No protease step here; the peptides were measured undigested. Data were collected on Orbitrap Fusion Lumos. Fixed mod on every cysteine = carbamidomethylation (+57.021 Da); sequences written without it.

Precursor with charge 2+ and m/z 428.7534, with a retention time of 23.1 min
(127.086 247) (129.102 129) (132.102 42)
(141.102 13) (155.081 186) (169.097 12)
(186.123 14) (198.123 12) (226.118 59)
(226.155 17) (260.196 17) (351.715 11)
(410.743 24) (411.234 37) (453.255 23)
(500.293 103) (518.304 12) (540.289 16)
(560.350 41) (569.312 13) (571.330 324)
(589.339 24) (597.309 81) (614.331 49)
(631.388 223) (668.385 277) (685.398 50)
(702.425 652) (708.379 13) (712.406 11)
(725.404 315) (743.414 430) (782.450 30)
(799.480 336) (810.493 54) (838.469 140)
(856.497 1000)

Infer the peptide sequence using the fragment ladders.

Charge 2+ and m/z 428.7534 put the neutral mass of the precursor at 855.492 Da.

y series (read from the C-terminus; start 19.018, water plus a proton):
y1 132.102: +113.084 = L/I
y2 260.196: +128.094 = K
y ion 560.350: +300.154 = an unassigned stretch
y ion 631.388: +71.038 = A
y ion 702.425: +71.037 = A
y ion 799.480: +97.055 = P
How far from the last y ion to MH+? 57.02 = G

We read the b series from the N-terminus, starting from a proton (1.007):
b2 155.081: +154.074 = a gap, perhaps G + P
b3 226.118: +71.037 = A
b5 453.255: +227.137 = a gap, perhaps A + R, or L/I + N, or Q + V
b6 540.289: +87.034 = S
b7 597.309: +57.020 = G
b8 725.404: +128.095 = K
MH+ - H2O - last b ion: 113.08 = L/I

The complement of y 560.350 lies 156.10 from b 453.255: R

The sequence assigned to this spectrum is GPAARSGKL, and its computed mass is 855.493 Da. The steps do not tell L from I, so the letters chosen there are not shown by the ladders.

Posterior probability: 99%
Peak assignments:
  127.09 a(2)+
  132.10 y(1)+
  141.10 int PA-CO
  155.08 b(2)+
  169.10 int PA
  186.12 int GK
  198.12 a(3)+
  226.12 b(3)+
  260.20 y(2)+
  351.72 y(7)++
  453.26 b(5)+
  540.29 b(6)+
  560.35 y(5)+
  569.31 a(7)+
  597.31 b(7)+
  631.39 y(6)+
  685.40 y(7)-NH3+
  702.43 y(7)+
  708.38 b(8)-NH3+
  725.40 b(8)+
  782.45 y(8)-NH3+
  799.48 y(8)+
  856.50 precursor+